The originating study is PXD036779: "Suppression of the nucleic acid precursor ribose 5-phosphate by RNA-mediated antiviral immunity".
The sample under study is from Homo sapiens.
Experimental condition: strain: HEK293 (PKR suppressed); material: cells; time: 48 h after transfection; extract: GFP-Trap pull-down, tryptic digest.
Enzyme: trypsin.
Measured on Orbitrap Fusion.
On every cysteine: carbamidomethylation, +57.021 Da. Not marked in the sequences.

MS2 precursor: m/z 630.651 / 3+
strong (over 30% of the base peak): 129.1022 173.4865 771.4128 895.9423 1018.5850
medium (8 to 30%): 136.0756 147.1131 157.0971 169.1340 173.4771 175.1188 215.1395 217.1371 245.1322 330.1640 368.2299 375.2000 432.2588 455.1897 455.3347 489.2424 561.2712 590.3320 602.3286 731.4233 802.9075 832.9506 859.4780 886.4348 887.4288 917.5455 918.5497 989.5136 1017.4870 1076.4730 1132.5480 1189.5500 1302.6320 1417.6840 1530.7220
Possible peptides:
1. VGETETRLECLLNNNK, strong, 90%
Modified residues: only the fixed ones
Theoretical neutral mass: 1888.9313 Da
Intensity explained: 27%
Bonds covered: 7 of 15
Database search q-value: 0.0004
Protein's organism: Homo sapiens
Fragment ions:
y1: 147.1131
y3: 375.2000
y4: 489.2424
y5: 602.3286
y13^2+: 802.9075
y15^2+: 895.9423
b2: 157.0971
y15-17^2+: 887.4288
a2: 129.1022